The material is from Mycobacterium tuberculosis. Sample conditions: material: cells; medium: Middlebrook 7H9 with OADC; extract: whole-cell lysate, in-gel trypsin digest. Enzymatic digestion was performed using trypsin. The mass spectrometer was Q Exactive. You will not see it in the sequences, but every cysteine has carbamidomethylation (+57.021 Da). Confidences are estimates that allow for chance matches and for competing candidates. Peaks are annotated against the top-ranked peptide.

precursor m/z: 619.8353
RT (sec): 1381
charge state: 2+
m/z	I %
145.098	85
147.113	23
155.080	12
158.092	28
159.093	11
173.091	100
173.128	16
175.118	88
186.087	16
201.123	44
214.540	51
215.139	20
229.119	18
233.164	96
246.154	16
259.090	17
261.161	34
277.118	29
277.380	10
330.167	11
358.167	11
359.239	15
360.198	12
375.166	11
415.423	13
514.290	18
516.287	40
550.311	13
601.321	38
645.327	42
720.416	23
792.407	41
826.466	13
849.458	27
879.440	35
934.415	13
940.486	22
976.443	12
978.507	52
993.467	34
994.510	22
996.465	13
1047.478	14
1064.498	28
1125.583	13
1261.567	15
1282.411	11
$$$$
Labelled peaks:
147.113 → y1
233.164 → a2
261.161 → b2
550.311 → y5
720.416 → y7
849.458 → y8
978.507 → y9
1125.583 → y10
Possible peptides:
  LFEEVASSTKK (0.99)
PTMs: none | Precursor error: +0.5 ppm | Matched intensity: 21% | Backbone bonds with an ion: 6 of 10 | Measured neutral mass: 1237.656 Da